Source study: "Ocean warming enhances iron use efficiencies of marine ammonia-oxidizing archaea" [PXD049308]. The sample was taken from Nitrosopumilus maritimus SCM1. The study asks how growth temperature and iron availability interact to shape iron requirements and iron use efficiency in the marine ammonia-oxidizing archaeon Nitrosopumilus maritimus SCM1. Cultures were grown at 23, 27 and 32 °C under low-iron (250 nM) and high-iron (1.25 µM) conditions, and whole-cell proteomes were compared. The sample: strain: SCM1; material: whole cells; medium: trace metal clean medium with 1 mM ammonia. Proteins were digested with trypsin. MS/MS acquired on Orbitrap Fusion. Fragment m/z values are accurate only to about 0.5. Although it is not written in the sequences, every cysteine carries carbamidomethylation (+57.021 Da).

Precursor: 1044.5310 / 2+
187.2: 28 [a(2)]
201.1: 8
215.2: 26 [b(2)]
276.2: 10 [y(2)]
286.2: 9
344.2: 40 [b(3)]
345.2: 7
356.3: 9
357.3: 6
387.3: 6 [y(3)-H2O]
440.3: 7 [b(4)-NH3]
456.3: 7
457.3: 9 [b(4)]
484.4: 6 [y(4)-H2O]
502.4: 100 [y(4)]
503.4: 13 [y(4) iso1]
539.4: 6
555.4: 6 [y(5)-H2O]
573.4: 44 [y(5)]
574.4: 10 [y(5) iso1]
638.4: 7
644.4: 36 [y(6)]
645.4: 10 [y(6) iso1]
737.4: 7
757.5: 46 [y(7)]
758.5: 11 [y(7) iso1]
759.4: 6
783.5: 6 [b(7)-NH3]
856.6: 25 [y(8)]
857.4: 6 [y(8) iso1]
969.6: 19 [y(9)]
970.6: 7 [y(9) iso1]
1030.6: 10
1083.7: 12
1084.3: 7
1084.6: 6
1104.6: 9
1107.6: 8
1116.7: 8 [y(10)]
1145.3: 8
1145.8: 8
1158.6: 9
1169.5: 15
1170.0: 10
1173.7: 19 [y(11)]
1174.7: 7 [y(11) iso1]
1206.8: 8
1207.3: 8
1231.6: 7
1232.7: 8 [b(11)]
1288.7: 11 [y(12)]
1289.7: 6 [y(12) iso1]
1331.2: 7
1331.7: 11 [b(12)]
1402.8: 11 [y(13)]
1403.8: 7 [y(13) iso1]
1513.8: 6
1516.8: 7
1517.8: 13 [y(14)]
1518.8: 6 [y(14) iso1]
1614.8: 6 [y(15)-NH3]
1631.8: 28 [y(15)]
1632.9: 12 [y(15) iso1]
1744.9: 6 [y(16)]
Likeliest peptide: TLEINDNDGFLVLAAPEEK
Confidence: 0.99
Other contenders: n/a
Modified residues: none
Theoretical neutral mass: 2087.0423 Da
Intensity explained: 74%
Source protein: Glutamyl-tRNA(Gln) amidotransferase subunit E (gatE, A9A138)
Taxon: Nitrosopumilus maritimus
Order not shown by the fragments: T1-L2, P16-E17, E18-K19